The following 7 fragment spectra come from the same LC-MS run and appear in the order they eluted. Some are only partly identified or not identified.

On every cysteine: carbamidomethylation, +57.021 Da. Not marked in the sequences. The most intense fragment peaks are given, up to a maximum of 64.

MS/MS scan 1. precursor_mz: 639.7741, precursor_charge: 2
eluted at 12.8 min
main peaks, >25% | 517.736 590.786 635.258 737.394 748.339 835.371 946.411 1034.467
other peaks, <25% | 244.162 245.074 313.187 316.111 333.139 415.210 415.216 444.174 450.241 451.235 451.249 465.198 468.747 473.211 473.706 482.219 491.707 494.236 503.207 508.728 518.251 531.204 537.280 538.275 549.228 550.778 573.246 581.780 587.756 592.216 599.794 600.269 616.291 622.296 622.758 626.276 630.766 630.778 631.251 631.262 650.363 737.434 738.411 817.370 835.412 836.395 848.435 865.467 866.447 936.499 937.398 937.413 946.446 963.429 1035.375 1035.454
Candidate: DEAQSLSHS[Phospho]PK
Match confidence: 95%
Peaks accounted for:
  244.162 y2
  245.074 b2
  313.187 y3-H3PO4
  316.111 b3
  444.174 b4
  450.241 y4-H3PO4
  468.747 y9-H3PO4^2+
  473.211 y8-H2O^2+
  473.706 y8-NH3^2+
  482.219 y8^2+
  503.207 a5
  508.728 y9-H2O^2+
  517.736 y9^2+
  531.204 b5
  537.280 y5-H3PO4
  573.246 y10-H2O^2+
  590.786 p-H3PO4^2+
  626.276 b6-H2O
  630.766 p-H2O^2+
  631.262 p-NH3^2+
  635.258 y5
  650.363 y6-H3PO4
  737.394 y7-H3PO4
  748.339 y6
  835.371 y7
  937.398 b9-H3PO4
  946.411 y8-NH3
  963.429 y8
  1034.467 y9
  1035.375 b9

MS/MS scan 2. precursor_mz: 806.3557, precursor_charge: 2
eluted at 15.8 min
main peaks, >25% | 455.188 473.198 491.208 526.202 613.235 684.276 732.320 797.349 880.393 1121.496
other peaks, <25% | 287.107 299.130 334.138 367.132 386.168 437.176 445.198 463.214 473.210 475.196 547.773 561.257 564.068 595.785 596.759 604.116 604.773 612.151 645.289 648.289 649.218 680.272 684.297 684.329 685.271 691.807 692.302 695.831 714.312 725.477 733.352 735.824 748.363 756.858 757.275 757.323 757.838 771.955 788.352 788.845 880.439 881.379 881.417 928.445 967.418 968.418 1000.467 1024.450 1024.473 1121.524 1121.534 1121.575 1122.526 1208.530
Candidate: AASSSSPGSPVASSPS[Phospho]R
Match confidence: 50%
Competing matches: AASSSSPGSPVASS[Phospho]PSR - 45%
These differ only in where the modification sits.
Peaks accounted for under the best match:
  299.130 b4-H2O
  386.168 b5-H2O
  463.214 a6
  473.198 b6-H2O
  491.208 b6
  526.202 y4
  561.257 y11^2+
  604.773 y12^2+
  613.235 y5
  645.289 b8
  648.289 y13^2+
  684.276 y6
  691.807 y14^2+
  714.312 b9-H2O
  732.320 b9
  797.349 p-H2O^2+
  880.393 y8
  928.445 b11
  967.418 y9
  1024.450 y10
  1121.496 y11
  1208.530 y12

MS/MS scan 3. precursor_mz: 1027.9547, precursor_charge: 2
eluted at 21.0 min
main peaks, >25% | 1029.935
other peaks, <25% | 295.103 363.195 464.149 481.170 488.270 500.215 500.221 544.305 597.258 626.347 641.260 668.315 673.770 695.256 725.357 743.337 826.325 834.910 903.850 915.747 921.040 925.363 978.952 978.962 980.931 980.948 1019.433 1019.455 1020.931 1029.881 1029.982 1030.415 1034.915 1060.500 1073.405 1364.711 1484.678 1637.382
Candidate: IACKS[Phospho]PPPESMDTPTSTR
Match confidence: 15%
Competing matches: IACKSPPPESMDT[Phospho]PTSTR - 15%; IACKSPPPESMDTPTS[Phospho]TR - 10%; IACKSPPPESMDTPT[Phospho]STR - 10%
These differ only in where the modification sits.
Peaks accounted for under the best match:
  363.195 y3
  978.962 p-H3PO4^2+
  1019.433 p-NH3^2+
  1484.678 y14-H3PO4

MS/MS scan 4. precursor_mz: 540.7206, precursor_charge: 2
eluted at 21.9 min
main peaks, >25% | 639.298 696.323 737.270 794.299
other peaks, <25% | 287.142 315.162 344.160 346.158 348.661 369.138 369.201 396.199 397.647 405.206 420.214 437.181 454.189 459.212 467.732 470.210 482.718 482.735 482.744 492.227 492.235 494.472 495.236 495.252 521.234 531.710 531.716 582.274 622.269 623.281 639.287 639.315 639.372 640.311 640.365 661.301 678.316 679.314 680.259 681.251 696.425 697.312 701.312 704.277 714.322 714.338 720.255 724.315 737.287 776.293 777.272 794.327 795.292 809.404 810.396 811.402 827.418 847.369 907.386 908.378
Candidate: [Acetyl]-MLGGSGS[Phospho]HGR
Match confidence: 75%
Competing matches: [Acetyl]-MLGGS[Phospho]GSHGR - 25%
These differ only in where the modification sits.
Peaks accounted for under the best match:
  287.142 b2
  344.160 b3
  348.661 y8-H3PO4^2+
  369.138 y7^2+
  369.201 y3
  397.647 y8^2+
  405.206 y9-H3PO4^2+
  454.189 y9^2+
  470.210 b5-H2O
  495.236 y5-H3PO4
  531.710 p-H2O^2+
  582.274 y6-H3PO4
  639.298 y7-H3PO4
  680.259 y6
  696.323 y8-H3PO4
  720.255 y7-NH3
  737.270 y7
  776.293 y8-H2O
  777.272 y8-NH3
  794.299 y8
  809.404 y9-H3PO4
  907.386 y9

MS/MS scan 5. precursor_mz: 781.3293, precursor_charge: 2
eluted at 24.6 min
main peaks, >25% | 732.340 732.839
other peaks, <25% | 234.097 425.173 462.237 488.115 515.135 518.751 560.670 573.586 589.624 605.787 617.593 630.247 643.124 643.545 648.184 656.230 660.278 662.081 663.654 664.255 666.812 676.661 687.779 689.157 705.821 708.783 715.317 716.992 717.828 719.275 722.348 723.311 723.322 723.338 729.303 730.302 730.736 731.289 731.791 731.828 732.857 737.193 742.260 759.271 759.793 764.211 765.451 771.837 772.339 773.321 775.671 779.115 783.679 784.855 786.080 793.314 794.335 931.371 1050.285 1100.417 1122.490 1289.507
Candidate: KGSS[Phospho]TDISEDWEK
Match confidence: 55%
Competing matches: KGS[Phospho]STDISEDWEK - 30%; KGSST[Phospho]DISEDWEK - 5%
These differ only in where the modification sits.
Peaks accounted for under the best match:
  462.237 y3
  656.230 b6
  732.340 p-H3PO4^2+
  732.839 p-H3PO4^2+ isotope
  1100.417 b10
  1122.490 y9
  1289.507 y10

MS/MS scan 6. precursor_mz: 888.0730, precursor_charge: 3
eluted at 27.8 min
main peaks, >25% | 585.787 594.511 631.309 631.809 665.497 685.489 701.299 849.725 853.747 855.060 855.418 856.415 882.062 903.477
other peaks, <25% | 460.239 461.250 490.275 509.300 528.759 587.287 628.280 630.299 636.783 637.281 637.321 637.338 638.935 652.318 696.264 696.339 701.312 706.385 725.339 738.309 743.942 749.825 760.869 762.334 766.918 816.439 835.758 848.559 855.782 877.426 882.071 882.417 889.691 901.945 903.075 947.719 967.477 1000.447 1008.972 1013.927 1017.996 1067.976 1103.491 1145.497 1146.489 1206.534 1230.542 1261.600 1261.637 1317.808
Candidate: HIKEEPLS[Phospho]EEEPCTSTAIASPEK
Match confidence: 90%
Peaks accounted for:
  460.239 y4
  490.275 b4-H2O
  631.309 y12^2+
  631.809 y12^2+ isotope
  636.783 b10^2+
  637.281 b10^2+ isotope
  637.338 b5
  652.318 b11-H3PO4^2+
  701.299 b11^2+
  749.825 b12^2+
  816.439 y8
  855.418 p-H3PO4^3+
  882.062 p-H2O^3+
  903.477 y9
  1145.497 b20^2+
  1206.534 y21^2+
  1261.600 y12

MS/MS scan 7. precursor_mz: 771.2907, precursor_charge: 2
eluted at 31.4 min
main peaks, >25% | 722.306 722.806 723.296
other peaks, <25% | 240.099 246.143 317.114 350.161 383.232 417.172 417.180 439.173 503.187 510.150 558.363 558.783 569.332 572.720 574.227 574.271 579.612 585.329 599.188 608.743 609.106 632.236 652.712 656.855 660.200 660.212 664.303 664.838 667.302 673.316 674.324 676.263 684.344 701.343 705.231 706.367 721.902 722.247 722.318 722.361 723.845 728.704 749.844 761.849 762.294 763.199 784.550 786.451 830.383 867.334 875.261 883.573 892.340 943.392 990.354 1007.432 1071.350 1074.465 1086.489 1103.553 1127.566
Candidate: KMGS[Phospho]DEFDIS[Phospho]PR
Match confidence: 90%
Peaks accounted for:
  439.173 y3
  599.188 b5
  722.306 p-H3PO4^2+
  762.294 p-H2O^2+
  892.340 b8-H3PO4
  943.392 y7

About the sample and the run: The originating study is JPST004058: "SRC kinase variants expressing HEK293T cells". Taxon: Homo sapiens. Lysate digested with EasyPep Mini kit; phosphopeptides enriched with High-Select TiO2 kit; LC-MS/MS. Sample conditions: strain: HEK293T; material: cell lysate; extract: TiO2 phosphopeptide enrichment. Peptides were produced with trypsin as the protease.